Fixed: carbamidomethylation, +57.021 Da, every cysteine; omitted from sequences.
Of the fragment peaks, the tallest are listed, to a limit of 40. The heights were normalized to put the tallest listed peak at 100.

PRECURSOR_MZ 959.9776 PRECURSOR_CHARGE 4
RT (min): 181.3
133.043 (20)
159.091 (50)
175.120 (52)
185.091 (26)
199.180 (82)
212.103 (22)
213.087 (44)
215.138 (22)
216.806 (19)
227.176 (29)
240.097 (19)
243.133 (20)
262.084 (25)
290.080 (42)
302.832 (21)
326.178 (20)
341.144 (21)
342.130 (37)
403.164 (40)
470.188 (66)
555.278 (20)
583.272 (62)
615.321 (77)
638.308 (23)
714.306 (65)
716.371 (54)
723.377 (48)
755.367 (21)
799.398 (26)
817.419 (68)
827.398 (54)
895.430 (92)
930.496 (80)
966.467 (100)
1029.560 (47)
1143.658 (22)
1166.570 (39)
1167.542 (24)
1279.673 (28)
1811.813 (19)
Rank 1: LIPDEQLMIEQTLCELVDEAGCHLVLTTGGTGPAR
How sure: 0.60
Neutral mass: 3835.881 Da
Peaks accounted for:
133.043 (20) "C(cam) immonium"
159.091 (50) "?"
175.120 (52) "y1"
185.091 (26) "?"
199.180 (82) "a2"
212.103 (22) "?"
213.087 (44) "?"
215.138 (22) "?"
216.806 (19) "?"
227.176 (29) "b2"
240.097 (19) "?"
243.133 (20) "?"
262.084 (25) "?"
290.080 (42) "?"
302.832 (21) "?"
326.178 (20) "y3-NH3"
341.144 (21) "?"
342.130 (37) "int PDE"
403.164 (40) "int LCE"
470.188 (66) "int PDEQ"
555.278 (20) "?"
583.272 (62) "int PDEQL"
615.321 (77) "y7"
638.308 (23) "?"
714.306 (65) "?"
716.371 (54) "y8"
723.377 (48) "?"
755.367 (21) "?"
799.398 (26) "y9-H2O"
817.419 (68) "y9"
827.398 (54) "?"
895.430 (92) "?"
930.496 (80) "y10"
966.467 (100) "y27+++"
1029.560 (47) "y11"
1143.658 (22) "?"
1166.570 (39) "?"
1167.542 (24) "?"
1279.673 (28) "?"
1811.813 (19) "?"

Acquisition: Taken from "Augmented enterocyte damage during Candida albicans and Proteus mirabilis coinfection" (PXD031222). The study's record names Candida albicans and Proteus mirabilis HI4320. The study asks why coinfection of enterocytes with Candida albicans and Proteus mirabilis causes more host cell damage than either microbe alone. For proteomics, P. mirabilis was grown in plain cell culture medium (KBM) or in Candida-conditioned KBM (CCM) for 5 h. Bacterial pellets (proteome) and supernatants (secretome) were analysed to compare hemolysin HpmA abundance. The sample: strain: HI4320; medium: KBM cell culture medium; treatment: none (unconditioned medium); time: 5 h. Protein cleavage by trypsin. The instrument used was Q Exactive HF.